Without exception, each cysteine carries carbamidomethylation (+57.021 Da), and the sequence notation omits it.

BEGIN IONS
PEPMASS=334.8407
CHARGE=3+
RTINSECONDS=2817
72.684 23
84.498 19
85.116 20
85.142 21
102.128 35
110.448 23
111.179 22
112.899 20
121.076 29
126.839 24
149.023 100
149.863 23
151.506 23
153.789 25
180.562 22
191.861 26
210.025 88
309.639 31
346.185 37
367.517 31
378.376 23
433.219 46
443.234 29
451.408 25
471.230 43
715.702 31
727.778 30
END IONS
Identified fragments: 433.219 [y(5)+] | 471.230 [b(4)+] | 346.185 [y(4)+] | 443.234 [a(4)+]
Proposed peptide: NRAEVSGGGR
Estimated confidence: fairly confident
Alternatives: none found
Error: +0.0 ppm
Explained intensity: 18%
Backbone bonds with an ion: 3 of 9
Source protein: Large ribosomal subunit protein uL4 (rplD, P56032)
Residues: 51-60
Organism: Helicobacter pylori
Measured neutral mass: 1001.500 Da
Order not shown by the fragments: N1-E4, G7-R10

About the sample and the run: Sample conditions: organism: Helicobacter pylori. The sample was digested using trypsin.